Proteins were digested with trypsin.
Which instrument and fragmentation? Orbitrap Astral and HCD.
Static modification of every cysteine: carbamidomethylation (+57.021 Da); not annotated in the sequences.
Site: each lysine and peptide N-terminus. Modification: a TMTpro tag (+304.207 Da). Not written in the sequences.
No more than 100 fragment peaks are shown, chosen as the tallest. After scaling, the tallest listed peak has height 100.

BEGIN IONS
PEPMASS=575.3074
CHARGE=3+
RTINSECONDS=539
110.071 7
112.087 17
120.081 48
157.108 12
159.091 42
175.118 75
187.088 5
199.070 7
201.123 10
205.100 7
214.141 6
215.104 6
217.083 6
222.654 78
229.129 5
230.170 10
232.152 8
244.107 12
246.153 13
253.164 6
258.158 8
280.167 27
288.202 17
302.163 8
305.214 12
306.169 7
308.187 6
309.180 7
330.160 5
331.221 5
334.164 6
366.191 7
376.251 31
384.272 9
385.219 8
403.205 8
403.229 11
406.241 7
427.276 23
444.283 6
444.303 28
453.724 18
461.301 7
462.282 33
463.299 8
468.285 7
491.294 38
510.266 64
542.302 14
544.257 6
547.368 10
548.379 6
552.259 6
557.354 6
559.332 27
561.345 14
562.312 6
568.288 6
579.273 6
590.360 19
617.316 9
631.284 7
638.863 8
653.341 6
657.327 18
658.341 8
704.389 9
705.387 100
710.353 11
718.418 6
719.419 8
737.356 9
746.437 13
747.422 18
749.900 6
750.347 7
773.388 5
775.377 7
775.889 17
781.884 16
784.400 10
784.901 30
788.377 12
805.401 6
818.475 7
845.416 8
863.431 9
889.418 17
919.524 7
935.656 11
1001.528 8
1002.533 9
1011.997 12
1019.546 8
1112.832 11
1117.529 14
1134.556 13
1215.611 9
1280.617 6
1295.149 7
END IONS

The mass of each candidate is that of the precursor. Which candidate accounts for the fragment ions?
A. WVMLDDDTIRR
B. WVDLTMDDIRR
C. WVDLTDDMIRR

WVDLTMDDIRR, choice B. Matched b and y fragment ions: 9 for A, 19 for B and 17 for C.

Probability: 0.99
Matched peaks: 705.387 b3; 222.654 y3^2+; 175.118 y1; 510.266 y8^2+; 159.091 imm W; 491.294 b1; 444.303 y3; 559.332 y4; 280.167 y4^2+; 427.276 y3-17; 590.360 b2; 657.327 y5-17; 453.724 y7^2+; 889.418 y7-17; 112.087 imm R-17; 542.302 y4-17; 1117.529 y9-17; 1134.556 y9; 157.108 y1-18; 305.214 intact tag; 788.377 y6-17; 1002.533 y8-18 iso1; 617.316 y10^2+; 1215.611 y10-18; 1019.546 y8; 1001.528 y8-18; 403.205 y6^2+; 385.219 int(DIR); 463.299 a1; 818.475 b4; 919.524 b5; 215.104 int(VD); 805.401 y6; 214.141 y3-17^2+; 1280.617 b8; 331.221 y2